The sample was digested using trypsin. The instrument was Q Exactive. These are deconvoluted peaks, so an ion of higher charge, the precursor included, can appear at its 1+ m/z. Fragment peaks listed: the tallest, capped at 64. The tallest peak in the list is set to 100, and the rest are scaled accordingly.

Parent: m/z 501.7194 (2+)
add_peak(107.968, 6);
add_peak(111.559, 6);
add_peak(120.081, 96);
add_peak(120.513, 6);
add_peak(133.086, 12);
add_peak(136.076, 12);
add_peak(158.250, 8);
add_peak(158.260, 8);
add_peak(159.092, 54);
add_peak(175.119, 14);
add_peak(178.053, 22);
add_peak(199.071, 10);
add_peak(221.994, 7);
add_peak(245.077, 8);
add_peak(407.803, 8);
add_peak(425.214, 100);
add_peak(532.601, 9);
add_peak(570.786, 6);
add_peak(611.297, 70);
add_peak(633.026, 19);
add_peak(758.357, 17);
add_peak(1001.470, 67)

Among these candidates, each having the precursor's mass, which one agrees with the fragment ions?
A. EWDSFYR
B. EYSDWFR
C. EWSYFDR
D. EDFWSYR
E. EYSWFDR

Candidate D.

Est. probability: 99%
Matched peaks:
425.214 y3
120.081 imm F
611.297 y4
159.092 imm W
758.357 y5
175.119 y1
136.076 imm Y
245.077 b2